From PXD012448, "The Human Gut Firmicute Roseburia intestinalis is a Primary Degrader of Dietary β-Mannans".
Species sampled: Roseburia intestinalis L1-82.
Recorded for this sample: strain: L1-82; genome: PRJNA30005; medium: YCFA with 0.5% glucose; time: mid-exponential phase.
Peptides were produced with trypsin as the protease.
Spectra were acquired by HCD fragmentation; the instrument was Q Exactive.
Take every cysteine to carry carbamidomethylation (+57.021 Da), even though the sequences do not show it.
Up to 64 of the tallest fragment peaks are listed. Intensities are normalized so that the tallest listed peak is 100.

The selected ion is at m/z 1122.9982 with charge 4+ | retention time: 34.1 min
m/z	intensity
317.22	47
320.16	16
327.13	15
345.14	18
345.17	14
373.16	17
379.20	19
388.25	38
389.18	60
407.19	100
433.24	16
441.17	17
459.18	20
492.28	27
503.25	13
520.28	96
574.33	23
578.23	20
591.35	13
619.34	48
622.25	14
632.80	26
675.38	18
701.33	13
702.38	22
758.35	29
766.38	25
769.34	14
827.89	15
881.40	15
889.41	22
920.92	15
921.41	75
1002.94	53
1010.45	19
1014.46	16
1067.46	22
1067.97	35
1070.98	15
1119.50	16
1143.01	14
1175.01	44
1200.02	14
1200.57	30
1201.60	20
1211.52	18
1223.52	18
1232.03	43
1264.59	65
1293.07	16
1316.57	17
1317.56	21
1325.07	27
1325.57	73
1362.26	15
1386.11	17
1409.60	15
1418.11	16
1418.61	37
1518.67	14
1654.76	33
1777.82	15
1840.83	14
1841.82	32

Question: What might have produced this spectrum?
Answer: DKYIVM[Oxidation]DENSKDTVWWNSQEYPNDNHPM[Oxidation]SEETWAAVK
Posterior probability: 99%
Could also be: none

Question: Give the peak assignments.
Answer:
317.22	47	y3
320.16	16	unassigned
327.13	15	internal PND
345.14	18	internal SQE
345.17	14	internal WW-CO
373.16	17	internal WW
379.20	19	a3
388.25	38	y4
389.18	60	b3-H2O
407.19	100	b3
433.24	16	unassigned
441.17	17	internal PNDN
459.18	20	internal NSQE
492.28	27	a4
503.25	13	b4-NH3
520.28	96	b4
574.33	23	y5
578.23	20	internal PNDNH
591.35	13	a5
619.34	48	b5
622.25	14	unassigned
632.80	26	y11²⁺
675.38	18	y6
701.33	13	y12²⁺
702.38	22	b6-CH4SO
758.35	29	y13²⁺
766.38	25	b6
769.34	14	b13-H2O²⁺
827.89	15	b14²⁺
881.40	15	b7
889.41	22	y16-CH4SO²⁺
920.92	15	b15²⁺
921.41	75	y16²⁺
1002.94	53	y17²⁺
1010.45	19	b8
1014.46	16	unassigned
1067.46	22	y18²⁺
1067.97	35	y18²⁺ isotope
1070.98	15	b17²⁺
1119.50	16	unassigned
1143.01	14	y20-CH4SO²⁺
1175.01	44	y20²⁺
1200.02	14	y21-CH4SO²⁺
1200.57	30	unassigned
1201.60	20	unassigned
1211.52	18	b10
1223.52	18	y21-NH3²⁺
1232.03	43	y21²⁺
1264.59	65	y11
1293.07	16	y22-CH4SO²⁺
1316.57	17	unassigned
1317.56	21	unassigned
1325.07	27	y22²⁺
1325.57	73	y22²⁺ isotope
1362.26	15	unassigned
1386.11	17	y23-CH4SO²⁺
1409.60	15	y23-NH3²⁺
1418.11	16	y23²⁺
1418.61	37	y23²⁺ isotope
1518.67	14	unassigned
1654.76	33	b14
1777.82	15	y16-CH4SO
1840.83	14	b15
1841.82	32	y16

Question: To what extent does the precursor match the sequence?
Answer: Expected m/z 1122.9970; deviation +1.1 ppm.

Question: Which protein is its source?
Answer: Phosphoenolpyruvate carboxykinase (ATP) (pckA, C7GDF5), residues 63 to 99.

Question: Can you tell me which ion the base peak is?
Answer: Peak m/z 407.19 -> b3: the first 3 residues (DKY), charge 1+.

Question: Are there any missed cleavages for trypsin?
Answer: 2 missed, following K2 and K11.